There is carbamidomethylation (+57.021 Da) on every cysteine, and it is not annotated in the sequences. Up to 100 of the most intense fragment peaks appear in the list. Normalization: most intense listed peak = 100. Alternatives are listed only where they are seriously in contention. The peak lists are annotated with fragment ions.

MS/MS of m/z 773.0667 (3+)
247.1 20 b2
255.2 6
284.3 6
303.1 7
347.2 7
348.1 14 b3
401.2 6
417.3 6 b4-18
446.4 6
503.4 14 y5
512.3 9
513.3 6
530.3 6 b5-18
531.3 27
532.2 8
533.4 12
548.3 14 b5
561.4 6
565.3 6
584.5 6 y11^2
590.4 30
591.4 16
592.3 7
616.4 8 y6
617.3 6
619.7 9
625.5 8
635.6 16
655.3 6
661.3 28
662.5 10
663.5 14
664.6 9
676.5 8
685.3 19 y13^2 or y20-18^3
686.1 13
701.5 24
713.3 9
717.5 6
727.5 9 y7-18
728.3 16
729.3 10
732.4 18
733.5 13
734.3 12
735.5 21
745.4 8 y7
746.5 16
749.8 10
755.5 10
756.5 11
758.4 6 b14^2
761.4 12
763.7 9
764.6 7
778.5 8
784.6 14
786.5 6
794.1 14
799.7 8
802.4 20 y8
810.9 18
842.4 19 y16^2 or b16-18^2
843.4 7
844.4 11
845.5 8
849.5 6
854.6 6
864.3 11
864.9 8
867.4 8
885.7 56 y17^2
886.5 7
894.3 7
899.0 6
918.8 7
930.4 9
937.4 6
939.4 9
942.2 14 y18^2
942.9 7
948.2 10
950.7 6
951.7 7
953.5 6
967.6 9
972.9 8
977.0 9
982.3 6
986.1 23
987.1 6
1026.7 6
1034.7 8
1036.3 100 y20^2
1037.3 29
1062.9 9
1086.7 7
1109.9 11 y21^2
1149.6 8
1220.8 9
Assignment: VFTSLSEAIMAHDLGELEVGAK
Confidence: 99%
Modifications: none
Chemical formula: C102H165N25O34S
Precursor error: +4.8 ppm
Matched intensity: 29%
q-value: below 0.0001
Protein: DNA-directed RNA polymerase subunit beta' (rpoC, A0A9X5LVD1)
Protein's organism: Cutibacterium granulosum
Neutral mass: 2316.178 Da
Order not shown by the fragments: S6-A11, H12-L14, E18-K22

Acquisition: Species: Cutibacterium granulosum DSM 20700. Proteins were proteolysed with trypsin. Instrument = Orbitrap Fusion Lumos; fragmentation = CID. Fragments were measured at unit resolution, so match them within 0.5 m/z.